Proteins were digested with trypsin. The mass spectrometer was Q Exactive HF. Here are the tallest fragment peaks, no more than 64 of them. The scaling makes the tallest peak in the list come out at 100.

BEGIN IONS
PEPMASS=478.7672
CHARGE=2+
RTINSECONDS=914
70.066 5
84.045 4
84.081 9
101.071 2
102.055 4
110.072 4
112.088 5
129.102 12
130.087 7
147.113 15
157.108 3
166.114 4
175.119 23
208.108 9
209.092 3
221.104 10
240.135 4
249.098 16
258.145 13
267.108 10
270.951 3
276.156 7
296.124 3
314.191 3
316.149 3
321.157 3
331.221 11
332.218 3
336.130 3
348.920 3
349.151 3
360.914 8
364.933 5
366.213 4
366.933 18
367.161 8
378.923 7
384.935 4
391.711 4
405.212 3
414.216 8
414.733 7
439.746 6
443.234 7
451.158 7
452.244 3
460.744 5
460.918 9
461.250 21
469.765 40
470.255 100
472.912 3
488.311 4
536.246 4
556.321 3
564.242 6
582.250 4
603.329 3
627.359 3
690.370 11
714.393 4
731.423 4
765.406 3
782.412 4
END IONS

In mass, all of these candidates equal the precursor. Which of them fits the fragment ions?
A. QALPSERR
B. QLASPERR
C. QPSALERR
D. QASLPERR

C, sequence QPSALERR. b and y ions matched to peaks: 5 for A, 5 for B, 7 for C and 5 for D.

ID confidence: 85%
Ions assigned: 175.119: y1 | 331.221: y2 | 731.423: y6 | 366.213: y6 2+ | 414.733: y7 2+ | 782.412: b7 | 391.711: b7 2+ | 157.108: y1-H2O | 314.191: y2-NH3 | 443.234: y3-NH3 | 556.321: y4-NH3 | 627.359: y5-NH3 | 714.393: y6-NH3 | 208.108: b2-H2O | 209.092: b2-NH3 | 296.124: b3-NH3 | 367.161: b4-NH3 | 101.071: a1 | 469.765: parent-H2O 2+ | 470.255: parent-NH3 2+ | 70.066: imm P | 84.045: imm E-H2O | 102.055: imm E | 112.088: imm R-NH3